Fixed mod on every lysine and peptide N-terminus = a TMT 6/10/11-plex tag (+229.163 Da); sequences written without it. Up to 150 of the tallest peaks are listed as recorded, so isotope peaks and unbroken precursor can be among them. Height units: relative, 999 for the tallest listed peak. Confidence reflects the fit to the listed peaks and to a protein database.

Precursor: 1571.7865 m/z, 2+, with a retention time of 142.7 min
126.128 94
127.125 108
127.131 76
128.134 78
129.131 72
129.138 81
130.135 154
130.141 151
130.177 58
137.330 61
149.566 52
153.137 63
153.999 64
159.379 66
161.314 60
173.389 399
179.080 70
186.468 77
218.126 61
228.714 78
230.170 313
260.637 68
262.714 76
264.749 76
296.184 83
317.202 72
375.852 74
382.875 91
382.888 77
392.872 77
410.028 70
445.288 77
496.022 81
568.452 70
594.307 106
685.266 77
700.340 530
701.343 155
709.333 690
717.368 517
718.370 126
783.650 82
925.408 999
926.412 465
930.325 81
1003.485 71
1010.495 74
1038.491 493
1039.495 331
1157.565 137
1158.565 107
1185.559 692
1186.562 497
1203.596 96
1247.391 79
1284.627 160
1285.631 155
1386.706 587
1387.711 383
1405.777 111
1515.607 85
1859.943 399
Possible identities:
  SNYDTDLFVPLFDAIQAGTGAPPYQGR (strong)
Theoretical neutral mass: 3141.5610 Da
Share of listed intensity explained: 74%
Bond coverage: 10 of 26
Neutral mass: 3141.558 Da
Order not shown by the fragments: N2-Y3, T5-D6, P10-D13, A14-A17, G18-A21, P22-R27
Annotation:
717.368,y_6
1003.485,y_10
1386.706,y_14
317.202,b_1 +S
594.307,b_3 +NY
709.333,b_4 +D
925.408,b_6 +TD
1038.491,b_7 +L
1185.559,b_8 +F
1284.627,b_9 +V
700.340,y_6-NH3
1010.495,a_7
1157.565,a_8
230.170,tag ion
126.128,tag reporter
127.125,tag reporter
127.131,tag reporter
128.134,tag reporter
129.131,tag reporter
129.138,tag reporter
130.135,tag reporter
130.141,tag reporter
701.343,y_6-NH3 13C
718.370,y_6 13C
926.412,b_6 13C
1039.495,b_7 13C
1158.565,a_8 13C
1186.562,b_8 13C
1285.631,b_9 13C
1387.711,y_14 13C

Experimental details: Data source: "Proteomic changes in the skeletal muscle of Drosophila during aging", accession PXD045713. The sample analysed here came from Drosophila melanogaster. The sample: run type: fraction series; strain: w1118; material: thorax (skeletal muscle), male; mixed conditions: age 1 week and 8 weeks; fraction: 1. Digested with trypsin. Instrument used: Orbitrap Fusion. Fragmentation used: HCD.